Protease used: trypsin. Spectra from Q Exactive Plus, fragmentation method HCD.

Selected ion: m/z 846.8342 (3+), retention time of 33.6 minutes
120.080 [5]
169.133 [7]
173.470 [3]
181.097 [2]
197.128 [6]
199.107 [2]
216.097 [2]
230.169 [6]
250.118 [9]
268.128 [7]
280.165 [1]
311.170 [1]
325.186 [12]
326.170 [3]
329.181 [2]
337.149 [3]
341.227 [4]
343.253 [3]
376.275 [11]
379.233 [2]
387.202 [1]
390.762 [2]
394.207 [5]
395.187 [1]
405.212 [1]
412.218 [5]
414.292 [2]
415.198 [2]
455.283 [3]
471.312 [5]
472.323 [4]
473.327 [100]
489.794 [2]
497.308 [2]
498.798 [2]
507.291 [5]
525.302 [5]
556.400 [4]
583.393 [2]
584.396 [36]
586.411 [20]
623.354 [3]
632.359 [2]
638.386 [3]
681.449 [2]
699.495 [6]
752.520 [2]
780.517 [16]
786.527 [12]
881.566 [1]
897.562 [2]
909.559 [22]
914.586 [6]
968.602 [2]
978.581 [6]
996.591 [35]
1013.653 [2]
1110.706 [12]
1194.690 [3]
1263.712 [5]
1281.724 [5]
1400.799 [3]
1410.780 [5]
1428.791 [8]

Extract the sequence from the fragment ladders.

With a charge of 3+, the precursor at m/z 846.8342 amounts to 2537.481 Da as a neutral molecule.

y ions, from the C-terminus, starting at water plus a proton (19.018):
y1 376.275: +357.257 = K(+229.16)
y2 473.327: +97.052 = P
y3 586.411: +113.084 = L/I
y4 699.495: +113.084 = L/I
y5 786.527: +87.032 = S
y6 914.586: +128.059 = Q
y7 1013.653: +99.067 = V
y8 1110.706: +97.053 = P
Subtracting the last y ion from MH+: 1427.78 = a gap (residues unknown)

b ladder (N-terminus first), start = proton (1.007):
b1 343.253: +342.246 = L/I with the terminal +229.16
b2 414.292: +71.039 = A
b3 471.312: +57.020 = G
b4 584.396: +113.084 = L/I
b5 681.449: +97.053 = P
b6 780.517: +99.068 = V
b7 909.559: +129.042 = E
b8 996.591: +87.032 = S
b10 1194.690: +198.099 = a gap (could be P + T, in either order)
b11 1281.724: +87.034 = S
b12 1428.791: +147.067 = F

The steps fix [TMT6plex]-LAGLPVES[gap 198.099]SFPVQSLLPK[TMT6plex], where a mass stands for residues that they leave open. Leu and Ile weigh the same, so both are written L.

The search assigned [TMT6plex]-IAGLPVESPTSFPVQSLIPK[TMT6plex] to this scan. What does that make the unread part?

PT weighs 198.100, for the gap of 198.099.
Peptide mass: 2537.487 Da (calculated).

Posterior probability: 99%
Fragment matches: y1 at 376.28, y2 at 473.33, y3 at 586.41, y4 at 699.50, y5 at 786.53, y6 at 914.59, y7 at 1013.65, y8 at 1110.71, b1 at 343.25, b2 at 414.29, b3 at 471.31, b4 at 584.40, b5 at 681.45, b6 at 780.52, b7 at 909.56, b8 at 996.59, b10 at 1194.69, b11 at 1281.72, b12 at 1428.79, y6-NH3 at 897.56, b8-H2O at 978.58, b11-H2O at 1263.71, b12-H2O at 1410.78, a4 at 556.40, a6 at 752.52, a7 at 881.57, a8 at 968.60, a12 at 1400.80, int. PV-CO at 169.13, int. PT-H2O at 181.10, int. PV at 197.13, int. PT at 199.11, int. QS at 216.10, int. QSL-H2O at 311.17, int. PVQ at 325.19, int. PVE at 326.17, int. QSL at 329.18, int. PVQS at 412.22, int. PVQSL at 525.30, int. PVQSLI at 638.39, Imm-F at 120.08, whole tag at 230.17